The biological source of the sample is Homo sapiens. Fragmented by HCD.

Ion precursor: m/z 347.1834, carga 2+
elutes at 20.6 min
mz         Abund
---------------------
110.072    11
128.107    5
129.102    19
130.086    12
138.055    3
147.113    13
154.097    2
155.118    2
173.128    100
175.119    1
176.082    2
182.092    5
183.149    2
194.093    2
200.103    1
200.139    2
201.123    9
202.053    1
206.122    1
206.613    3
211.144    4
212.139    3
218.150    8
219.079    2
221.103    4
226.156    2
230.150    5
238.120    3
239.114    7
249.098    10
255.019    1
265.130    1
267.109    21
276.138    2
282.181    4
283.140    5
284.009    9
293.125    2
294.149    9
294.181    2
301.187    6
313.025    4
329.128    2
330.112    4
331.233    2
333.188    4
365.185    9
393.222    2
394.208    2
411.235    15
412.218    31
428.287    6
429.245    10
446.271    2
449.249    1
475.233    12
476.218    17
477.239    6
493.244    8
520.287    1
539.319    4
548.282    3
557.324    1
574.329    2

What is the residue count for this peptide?
The peptide has 6 residues.

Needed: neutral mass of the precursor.
The neutral mass is 692.352 Da, from (m/z − 1.00728) × 2.

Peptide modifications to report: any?
Yes, oxidation on M5.

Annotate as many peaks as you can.
y1 +K = 147.113, y2 +M[Oxidation] = 294.149, y3 +A = 365.185, y4 +Q = 493.244, b2 +SL = 201.123, y1-H2O = 129.102, y1-NH3 = 130.086, y2-CH4SO = 230.150, y2-H2O = 276.138, y4-CH4SO = 429.245, y4-H2O = 475.233, y4-NH3 = 476.218, a2 = 173.128, a3 = 301.187, internal QA = 200.103, internal AM[Oxidation] = 219.079

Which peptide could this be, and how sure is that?
1. SLQAM[Oxidation]K: good

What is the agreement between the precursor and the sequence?
The computed m/z is 347.1836; the error is therefore -0.7 ppm.